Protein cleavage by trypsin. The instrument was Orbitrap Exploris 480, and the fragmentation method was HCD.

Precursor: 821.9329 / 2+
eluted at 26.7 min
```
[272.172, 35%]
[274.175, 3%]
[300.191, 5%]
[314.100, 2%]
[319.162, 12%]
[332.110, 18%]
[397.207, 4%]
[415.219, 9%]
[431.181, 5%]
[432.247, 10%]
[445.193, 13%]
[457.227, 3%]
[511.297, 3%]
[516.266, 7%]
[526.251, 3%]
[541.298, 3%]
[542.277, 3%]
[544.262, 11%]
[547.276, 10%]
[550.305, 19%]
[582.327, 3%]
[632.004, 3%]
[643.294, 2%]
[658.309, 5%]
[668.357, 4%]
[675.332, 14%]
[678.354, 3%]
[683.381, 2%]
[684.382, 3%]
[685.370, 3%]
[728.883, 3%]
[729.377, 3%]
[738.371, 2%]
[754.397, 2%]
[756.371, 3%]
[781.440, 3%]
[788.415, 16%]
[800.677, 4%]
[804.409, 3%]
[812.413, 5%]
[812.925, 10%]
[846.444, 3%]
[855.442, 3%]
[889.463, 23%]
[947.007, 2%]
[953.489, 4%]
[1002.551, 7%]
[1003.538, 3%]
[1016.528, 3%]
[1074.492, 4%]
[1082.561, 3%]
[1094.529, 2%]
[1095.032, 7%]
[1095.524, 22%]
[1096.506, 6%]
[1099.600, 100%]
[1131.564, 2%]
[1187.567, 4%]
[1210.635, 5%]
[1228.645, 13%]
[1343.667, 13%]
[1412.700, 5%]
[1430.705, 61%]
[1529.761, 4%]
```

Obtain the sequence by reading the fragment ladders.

Precursor neutral mass is 1641.851 Da (m/z 821.9329, charge state 2+).

y series, C-terminal residue first, counted from water plus a proton (19.018):
y 319.162: +300.144 = an unread stretch
y 432.247: +113.085 = L/I
y 547.276: +115.029 = D
y 675.332: +128.056 = Q
y 788.415: +113.083 = L/I
y 889.463: +101.048 = T
y 1002.551: +113.088 = L/I
y 1099.600: +97.049 = P
y 1228.645: +129.045 = E
y 1343.667: +115.022 = D
y 1430.705: +87.038 = S
y 1529.761: +99.056 = V
What is left from the last y ion to MH+: 113.10 = L/I

Stepping through the b ions from the N-terminus, beginning from a proton (1.007):
b 300.191: +299.184 = an unread stretch
b 415.219: +115.028 = D
b 544.262: +129.043 = E
b 754.397: +210.135 = maybe L/I + P; order not shown
b 855.442: +101.045 = T

Putting the steps together: LVSDEPLTLQDL<300.144>. This is not a full sequence. Any L could be I.

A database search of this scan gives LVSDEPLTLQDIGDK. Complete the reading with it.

300.144 = GDK (calculated 300.143)
Whole peptide: calculated 1641.846 Da, measured 1641.851.

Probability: 99%
Marked peaks:
1099.600	y10
1430.705	y13
889.463	y8
550.305	y10(2+)
332.110	SDE internal
788.415	y7
675.332	y6
1343.667	y12
1228.645	y11
319.162	y3
544.262	b5
812.925	prec-18(2+)
547.276	y5
432.247	y4
415.219	b4
516.266	a5
1002.551	y9
300.191	b3
431.181	VSDE internal
1210.635	y11-18
658.309	y6-17
1412.700	y13-18
397.207	b4-18
668.357	PLTLQD internal
1529.761	y14
526.251	b5-18
541.298	y10-18(2+)
855.442	b8
1082.561	y10-17
754.397	b7
314.100	SDE-18 internal